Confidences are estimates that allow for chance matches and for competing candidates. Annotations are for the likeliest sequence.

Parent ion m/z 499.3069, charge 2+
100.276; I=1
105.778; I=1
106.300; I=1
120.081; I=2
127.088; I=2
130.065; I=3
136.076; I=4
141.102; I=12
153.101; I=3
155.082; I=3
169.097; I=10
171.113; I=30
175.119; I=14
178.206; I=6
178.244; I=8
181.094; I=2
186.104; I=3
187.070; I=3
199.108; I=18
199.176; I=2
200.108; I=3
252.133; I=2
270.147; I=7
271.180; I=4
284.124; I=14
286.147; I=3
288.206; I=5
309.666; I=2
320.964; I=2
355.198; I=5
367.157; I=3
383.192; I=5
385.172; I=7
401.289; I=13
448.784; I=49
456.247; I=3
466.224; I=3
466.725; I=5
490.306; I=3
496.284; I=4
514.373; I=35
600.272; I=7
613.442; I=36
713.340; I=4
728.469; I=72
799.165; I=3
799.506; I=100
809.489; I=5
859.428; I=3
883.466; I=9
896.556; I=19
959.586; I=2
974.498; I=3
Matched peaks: y1 (175.12), y2 (288.21), y3 (401.29), y4 (514.37), y5 (613.44), y6 (728.47), y7 (799.51), y8 (896.56), y8^2 (448.78), b2 (199.11), b3 (270.15), b4 (385.17), y2-NH3 (271.18), b3-H2O (252.13), a2 (171.11), parent-H2O^2 (490.31), PA-CO internal (141.10), PA internal (169.10), AD internal (187.07), PAD internal (284.12), PADV internal (383.19)
Peptide matches:
* TPADVLLLR (0.99)
Molecular formula: C45H80N12O13
Calculated monoisotopic mass: 996.5968 Da
Error: +2.5 ppm
Explained intensity: 80%
Bonds covered: 8 of 8
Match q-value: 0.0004
Residues the ladder does not order: none

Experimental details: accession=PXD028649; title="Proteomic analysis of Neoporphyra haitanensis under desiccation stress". The sample under study is from Pyropia haitanensis. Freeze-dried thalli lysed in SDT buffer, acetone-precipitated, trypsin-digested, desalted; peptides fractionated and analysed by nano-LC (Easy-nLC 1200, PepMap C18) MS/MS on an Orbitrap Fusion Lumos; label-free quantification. The sample: material: thalli; treatment: desiccation to 5% relative water content. Proteins were digested with trypsin. Mass spectrometer: Orbitrap Fusion Lumos. Fragmentation method: HCD.